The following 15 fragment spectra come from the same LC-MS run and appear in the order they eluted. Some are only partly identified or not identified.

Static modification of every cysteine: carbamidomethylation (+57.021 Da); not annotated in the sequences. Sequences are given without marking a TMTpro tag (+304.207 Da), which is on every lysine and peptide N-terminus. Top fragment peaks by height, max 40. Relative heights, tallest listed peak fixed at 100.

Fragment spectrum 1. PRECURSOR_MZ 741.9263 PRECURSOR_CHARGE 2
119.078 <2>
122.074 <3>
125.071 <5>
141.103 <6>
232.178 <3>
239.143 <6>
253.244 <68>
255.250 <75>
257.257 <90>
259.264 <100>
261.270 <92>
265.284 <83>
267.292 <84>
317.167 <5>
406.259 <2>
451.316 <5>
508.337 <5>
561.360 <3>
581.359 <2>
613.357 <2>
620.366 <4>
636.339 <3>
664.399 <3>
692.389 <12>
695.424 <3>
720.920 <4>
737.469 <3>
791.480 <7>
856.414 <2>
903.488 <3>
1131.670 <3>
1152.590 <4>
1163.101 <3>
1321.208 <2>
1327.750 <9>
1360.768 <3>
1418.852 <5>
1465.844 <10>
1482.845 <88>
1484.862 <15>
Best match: TGTQPWGK
Confidence: high, 90%
Cleavages seen: 4 of 7
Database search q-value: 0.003
Marked peaks:
406.259  b1
451.316  y1
508.337  y2
692.389  b4
1482.845  p

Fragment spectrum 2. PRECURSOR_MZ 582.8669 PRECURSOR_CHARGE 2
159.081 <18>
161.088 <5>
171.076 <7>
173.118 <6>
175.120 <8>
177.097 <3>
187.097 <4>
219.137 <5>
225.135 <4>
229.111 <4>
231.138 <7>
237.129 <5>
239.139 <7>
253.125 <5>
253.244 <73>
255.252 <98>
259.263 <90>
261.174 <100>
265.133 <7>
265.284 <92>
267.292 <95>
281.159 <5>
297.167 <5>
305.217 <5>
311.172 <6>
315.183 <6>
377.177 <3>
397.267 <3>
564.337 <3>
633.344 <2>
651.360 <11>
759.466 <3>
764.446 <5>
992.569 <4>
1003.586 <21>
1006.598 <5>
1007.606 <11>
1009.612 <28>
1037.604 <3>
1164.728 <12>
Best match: TSASIILR
Confidence: high, 90%
Cleavages seen: 5 of 7
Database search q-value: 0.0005
From protein: T-complex protein 1 subunit alpha (TCP1, P18279)
Protein's organism: Cricetulus griseus
Marked peaks:
175.120  y1
564.337  b3
633.344  b4-H2O
651.360  b4
759.466  y7
764.446  b5
1164.728  p

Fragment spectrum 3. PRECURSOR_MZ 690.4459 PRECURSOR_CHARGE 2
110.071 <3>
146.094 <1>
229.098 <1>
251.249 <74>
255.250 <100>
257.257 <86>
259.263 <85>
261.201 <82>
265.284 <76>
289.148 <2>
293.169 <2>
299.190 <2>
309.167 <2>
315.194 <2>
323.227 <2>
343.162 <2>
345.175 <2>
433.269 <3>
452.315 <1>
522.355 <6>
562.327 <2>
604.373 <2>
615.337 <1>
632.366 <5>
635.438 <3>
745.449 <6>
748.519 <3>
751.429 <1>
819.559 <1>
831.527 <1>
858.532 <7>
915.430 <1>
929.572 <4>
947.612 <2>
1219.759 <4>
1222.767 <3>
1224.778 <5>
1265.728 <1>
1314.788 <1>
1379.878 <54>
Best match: QQALLAK
Confidence: high, 90%
Cleavages seen: 6 of 6
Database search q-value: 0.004
Marked peaks:
433.269  b1
522.355  y2
604.373  a3
615.337  b3-NH3
632.366  b3
635.438  y3
745.449  b4
748.519  y4
819.559  y5
858.532  b5
929.572  b6
947.612  y6
1379.878  p

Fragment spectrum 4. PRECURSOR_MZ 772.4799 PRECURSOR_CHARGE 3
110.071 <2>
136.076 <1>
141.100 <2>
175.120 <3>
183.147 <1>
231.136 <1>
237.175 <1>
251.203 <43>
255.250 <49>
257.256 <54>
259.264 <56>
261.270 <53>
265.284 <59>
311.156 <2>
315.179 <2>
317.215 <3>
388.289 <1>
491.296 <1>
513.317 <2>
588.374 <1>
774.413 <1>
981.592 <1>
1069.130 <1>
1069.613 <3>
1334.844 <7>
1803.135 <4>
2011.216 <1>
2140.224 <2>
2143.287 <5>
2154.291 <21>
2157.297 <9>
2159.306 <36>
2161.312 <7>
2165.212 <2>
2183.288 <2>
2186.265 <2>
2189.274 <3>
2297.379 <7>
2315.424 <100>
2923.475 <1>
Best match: KEDLYLKPIQR
Confidence: high, 90%
Cleavages seen: 3 of 10
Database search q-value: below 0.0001
Marked peaks:
136.076  immonium Y
175.120  y1
491.296  b3(2+)
513.317  y4
981.592  b3
1334.844  y8
1803.135  b7

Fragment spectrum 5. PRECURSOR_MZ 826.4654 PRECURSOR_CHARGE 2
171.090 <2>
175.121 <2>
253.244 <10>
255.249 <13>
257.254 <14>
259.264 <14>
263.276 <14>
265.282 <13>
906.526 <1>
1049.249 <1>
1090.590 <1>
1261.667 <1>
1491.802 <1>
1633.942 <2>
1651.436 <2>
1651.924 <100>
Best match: SAVTSGVQSVLGSR
Confidence: low, 60%
Marked peaks:
175.121  y1
906.526  b7
1090.590  y11
1651.924  p

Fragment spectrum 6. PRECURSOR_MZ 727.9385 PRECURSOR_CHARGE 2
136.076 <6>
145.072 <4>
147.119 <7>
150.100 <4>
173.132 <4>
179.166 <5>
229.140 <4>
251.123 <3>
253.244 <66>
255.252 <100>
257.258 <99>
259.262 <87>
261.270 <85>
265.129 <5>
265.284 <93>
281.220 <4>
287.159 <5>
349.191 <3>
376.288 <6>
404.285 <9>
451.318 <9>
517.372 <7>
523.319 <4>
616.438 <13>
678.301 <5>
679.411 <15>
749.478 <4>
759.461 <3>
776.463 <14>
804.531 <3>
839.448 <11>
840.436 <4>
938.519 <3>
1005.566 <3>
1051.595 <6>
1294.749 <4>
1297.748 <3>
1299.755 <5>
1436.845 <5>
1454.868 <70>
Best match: VLVCPMK
Confidence: high, 90%
Cleavages seen: 5 of 6
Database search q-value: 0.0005
From protein: Retinoblastoma-binding protein 5 (Rbbp5, G3HAX2)
Protein's organism: Cricetulus griseus
Marked peaks:
376.288  a1
404.285  b1
451.318  y1
517.372  b2
616.438  b3
679.411  y3
776.463  b4
839.448  y4
938.519  y5
1051.595  y6

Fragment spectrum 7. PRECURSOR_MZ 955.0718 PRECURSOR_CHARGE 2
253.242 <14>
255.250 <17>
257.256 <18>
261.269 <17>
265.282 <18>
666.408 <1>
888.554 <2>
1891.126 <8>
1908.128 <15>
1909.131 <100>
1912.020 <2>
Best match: QVATALQNLQSK
Confidence: low, 60%
Marked peaks:
666.408  y3
888.554  b6
1909.131  p

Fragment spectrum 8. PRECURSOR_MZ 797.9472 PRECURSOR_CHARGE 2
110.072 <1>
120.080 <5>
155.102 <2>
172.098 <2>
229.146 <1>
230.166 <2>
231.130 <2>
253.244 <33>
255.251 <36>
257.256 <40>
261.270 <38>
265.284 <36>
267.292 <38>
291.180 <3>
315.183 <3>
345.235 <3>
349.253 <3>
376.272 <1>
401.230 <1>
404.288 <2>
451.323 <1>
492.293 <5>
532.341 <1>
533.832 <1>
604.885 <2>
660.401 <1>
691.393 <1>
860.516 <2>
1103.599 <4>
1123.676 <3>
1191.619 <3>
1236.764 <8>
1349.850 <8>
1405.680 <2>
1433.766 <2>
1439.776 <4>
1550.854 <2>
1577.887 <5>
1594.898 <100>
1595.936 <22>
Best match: VQQTVQDLFGR
Confidence: high, 90%
Cleavages seen: 5 of 10
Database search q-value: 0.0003
Marked peaks:
120.080  immonium F
492.293  y4
532.341  b2
660.401  b3
860.516  b5
1103.599  b7
1191.619  y10
1594.898  p

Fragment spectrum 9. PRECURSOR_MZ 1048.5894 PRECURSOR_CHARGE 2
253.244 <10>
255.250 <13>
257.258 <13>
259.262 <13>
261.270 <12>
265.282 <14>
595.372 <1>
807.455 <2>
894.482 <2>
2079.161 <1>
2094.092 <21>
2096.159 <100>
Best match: GGGVTNLLWSPDGSK
Confidence: low, 60%
Marked peaks:
595.372  y3
807.455  y5
894.482  y6
2096.159  p

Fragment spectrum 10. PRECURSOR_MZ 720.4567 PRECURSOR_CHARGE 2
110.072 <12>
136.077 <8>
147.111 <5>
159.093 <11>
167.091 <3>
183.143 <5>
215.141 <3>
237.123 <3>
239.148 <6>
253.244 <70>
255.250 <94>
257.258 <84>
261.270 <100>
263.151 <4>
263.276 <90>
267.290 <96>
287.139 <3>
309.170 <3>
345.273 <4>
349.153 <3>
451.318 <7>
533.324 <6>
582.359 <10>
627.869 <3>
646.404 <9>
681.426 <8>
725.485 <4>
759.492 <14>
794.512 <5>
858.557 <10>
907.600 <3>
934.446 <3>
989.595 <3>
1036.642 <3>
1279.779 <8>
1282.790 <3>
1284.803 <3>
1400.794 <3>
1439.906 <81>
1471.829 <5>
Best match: VELLVMK
Confidence: high, 90%
Cleavages seen: 6 of 6
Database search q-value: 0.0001
Marked peaks:
451.318  y1
533.324  b2
582.359  y2
646.404  b3
681.426  y3
759.492  b4
794.512  y4
858.557  b5
907.600  y5
989.595  b6
1036.642  y6
1439.906  p

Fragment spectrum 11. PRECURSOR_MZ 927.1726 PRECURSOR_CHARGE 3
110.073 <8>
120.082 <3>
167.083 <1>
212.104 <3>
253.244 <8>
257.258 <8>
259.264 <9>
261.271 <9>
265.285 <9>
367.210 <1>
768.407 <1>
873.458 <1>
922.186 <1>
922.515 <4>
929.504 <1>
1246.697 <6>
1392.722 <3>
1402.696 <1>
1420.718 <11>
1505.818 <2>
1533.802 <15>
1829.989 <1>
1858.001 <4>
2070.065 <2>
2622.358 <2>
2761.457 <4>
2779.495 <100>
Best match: QLLTDFCTHLPNLPDSTAK
Confidence: low, 60%
Marked peaks:
110.073  immonium H
120.082  immonium F
922.515  y6
929.504  b13(2+)
1246.697  y9
1392.722  a9
1402.696  b9-H2O
1420.718  b9
1505.818  a10
1533.802  b10
1829.989  a13
1858.001  b13
2070.065  b15
2779.495  p

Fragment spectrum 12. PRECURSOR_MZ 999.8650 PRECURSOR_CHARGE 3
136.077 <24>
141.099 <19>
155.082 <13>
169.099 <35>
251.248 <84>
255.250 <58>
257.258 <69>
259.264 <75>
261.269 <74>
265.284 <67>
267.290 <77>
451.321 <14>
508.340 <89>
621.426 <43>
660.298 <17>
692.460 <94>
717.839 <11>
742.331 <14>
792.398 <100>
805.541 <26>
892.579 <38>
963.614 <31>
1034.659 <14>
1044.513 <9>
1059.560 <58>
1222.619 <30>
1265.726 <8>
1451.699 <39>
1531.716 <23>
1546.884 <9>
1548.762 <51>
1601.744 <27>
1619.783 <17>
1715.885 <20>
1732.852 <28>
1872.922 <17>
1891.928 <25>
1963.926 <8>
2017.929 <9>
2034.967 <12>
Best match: VCNNPGLYNDPALCAAASLALGK
Confidence: very high, 99%
Cleavages seen: 15 of 22
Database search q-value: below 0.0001
From protein: Condensin complex subunit 1 (Ncapd2, A0A9J7GFE8)
Protein's organism: Cricetulus griseus
Marked peaks:
136.077  immonium Y
155.082  int PG
451.321  y1
508.340  y2
621.426  y3
660.298  int PGLYND
692.460  y4
792.398  b4
805.541  y5
892.579  y6
963.614  y7
1034.659  y8
1059.560  b7
1222.619  b8
1265.726  y10
1451.699  b10
1531.716  b11-NH3
1546.884  y13
1548.762  b11
1601.744  b12-H2O
1619.783  b12
1732.852  b13
1963.926  b15
2017.929  b16-NH3
2034.967  b16

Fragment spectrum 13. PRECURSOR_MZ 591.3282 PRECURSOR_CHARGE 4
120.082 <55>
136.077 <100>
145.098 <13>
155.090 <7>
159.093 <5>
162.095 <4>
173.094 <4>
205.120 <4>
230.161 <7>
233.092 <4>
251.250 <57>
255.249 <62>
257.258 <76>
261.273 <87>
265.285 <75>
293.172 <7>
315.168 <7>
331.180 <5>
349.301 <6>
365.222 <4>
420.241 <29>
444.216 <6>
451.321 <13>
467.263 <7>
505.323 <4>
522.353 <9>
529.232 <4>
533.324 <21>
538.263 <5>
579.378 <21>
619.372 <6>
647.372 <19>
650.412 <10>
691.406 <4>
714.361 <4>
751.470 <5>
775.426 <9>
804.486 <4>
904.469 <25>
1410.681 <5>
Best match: DINQEVYNFLATAGAK
Confidence: very high, 99%
Cleavages seen: 10 of 15
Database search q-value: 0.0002
Marked peaks:
120.082  immonium F
136.077  immonium Y
420.241  b1
451.321  y1
505.323  a2
522.353  y2
533.324  b2
538.263  int YNFL
579.378  y3
619.372  a3
647.372  b3
650.412  y4
751.470  y5
775.426  b4
804.486  y6-H2O
904.469  b5
1410.681  b9-NH3

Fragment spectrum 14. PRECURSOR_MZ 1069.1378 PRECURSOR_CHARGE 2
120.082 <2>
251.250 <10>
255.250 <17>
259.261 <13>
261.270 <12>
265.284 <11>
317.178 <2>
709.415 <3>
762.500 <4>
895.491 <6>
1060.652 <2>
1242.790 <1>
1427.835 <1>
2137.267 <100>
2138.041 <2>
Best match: SGFLWPGLNVPLTK
Confidence: low, 60%
Marked peaks:
120.082  immonium F
709.415  b4
762.500  y4
895.491  b5
1242.790  y9
2137.267  p

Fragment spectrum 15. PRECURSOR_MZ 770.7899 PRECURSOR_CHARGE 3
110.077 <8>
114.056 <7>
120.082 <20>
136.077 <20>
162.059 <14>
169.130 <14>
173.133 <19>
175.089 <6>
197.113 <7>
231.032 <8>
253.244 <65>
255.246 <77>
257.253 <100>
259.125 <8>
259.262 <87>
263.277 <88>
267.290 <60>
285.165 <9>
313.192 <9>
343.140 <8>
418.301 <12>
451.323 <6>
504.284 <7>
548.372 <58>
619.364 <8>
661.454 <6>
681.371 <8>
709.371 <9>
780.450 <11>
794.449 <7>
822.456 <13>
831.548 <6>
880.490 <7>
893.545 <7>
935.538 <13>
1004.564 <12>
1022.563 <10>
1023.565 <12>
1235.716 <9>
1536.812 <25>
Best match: LMCLLSITENGLIPK
Confidence: very high, 99%
Cleavages seen: 10 of 14
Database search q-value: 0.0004
Marked peaks:
418.301  b1
451.323  y1
548.372  y2
661.454  y3
681.371  a3
709.371  b3
822.456  b4
831.548  y5
935.538  b5
1004.564  b6-H2O
1022.563  b6
1023.565  b6 M+1
1536.812  b11

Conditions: The sample analysed here came from Cricetulus griseus. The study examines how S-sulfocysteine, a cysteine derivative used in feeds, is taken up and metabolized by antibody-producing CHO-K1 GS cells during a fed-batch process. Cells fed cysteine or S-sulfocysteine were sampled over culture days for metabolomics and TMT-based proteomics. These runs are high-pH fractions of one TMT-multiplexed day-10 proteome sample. Sample details: run type: fraction series; strain: CHO-K1 GS; material: cells; extract: tryptic peptides, high pH reversed-phase fraction; fraction: fraction 4. The digest was prepared with trypsin. MS used: timsTOF Pro.